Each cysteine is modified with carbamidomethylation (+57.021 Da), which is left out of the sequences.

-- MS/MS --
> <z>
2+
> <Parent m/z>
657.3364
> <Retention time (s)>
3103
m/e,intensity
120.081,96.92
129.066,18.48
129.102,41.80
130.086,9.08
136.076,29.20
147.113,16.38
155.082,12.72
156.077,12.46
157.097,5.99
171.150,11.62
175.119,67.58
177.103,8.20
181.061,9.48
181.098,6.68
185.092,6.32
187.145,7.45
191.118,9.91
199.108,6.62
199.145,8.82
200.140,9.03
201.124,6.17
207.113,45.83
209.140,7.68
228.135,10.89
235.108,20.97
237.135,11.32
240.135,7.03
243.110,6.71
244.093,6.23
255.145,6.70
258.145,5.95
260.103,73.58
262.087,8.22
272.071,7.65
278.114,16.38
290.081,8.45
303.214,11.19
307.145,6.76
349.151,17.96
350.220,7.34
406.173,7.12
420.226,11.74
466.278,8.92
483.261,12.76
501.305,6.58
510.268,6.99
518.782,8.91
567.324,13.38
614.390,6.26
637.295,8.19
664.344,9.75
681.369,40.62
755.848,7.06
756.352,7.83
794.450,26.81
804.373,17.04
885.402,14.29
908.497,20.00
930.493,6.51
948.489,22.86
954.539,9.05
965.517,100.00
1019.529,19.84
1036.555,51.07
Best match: (+43.01)-SFAGNLNTYKR
Assignment confidence: firm, 99%
Runners-up: none
Mods: carbamylation on the N-terminus | Theoretical neutral mass: 1312.6524 Da | Mass error: +4.4 ppm | Matched intensity: 62% | Taxon: Homo sapiens | Precursor neutral mass: 1312.658 Da | Stretches of unproven order: S1-F2
Fragment annotation: 120.081 immonium F, 129.066 internal AG, 136.076 immonium Y, 175.119 y1, 200.140 internal NL-CO, 228.135 internal NL, 243.110 internal AGN, 260.103 b2-H2O, 278.114 b2, 303.214 y2, 349.151 b3, 406.173 b4, 466.278 y3, 483.261 y8²⁺, 510.268 y9-NH3²⁺, 518.782 y9²⁺, 567.324 y4, 664.344 y5-NH3, 681.369 y5, 794.450 y6, 908.497 y7, 948.489 y8-NH3, 965.517 y8, 1019.529 y9-NH3, 1036.555 y9

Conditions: Organism: Homo sapiens. Sample details: clinical group: histologically normal; time: fetal; material: heart; extract: basic reversed-phase peptide fractionation; method: basic reversed-phase fractionation, LTQ Orbitrap Elite; fraction: 16. Digested with trypsin. Fragmentation = HCD.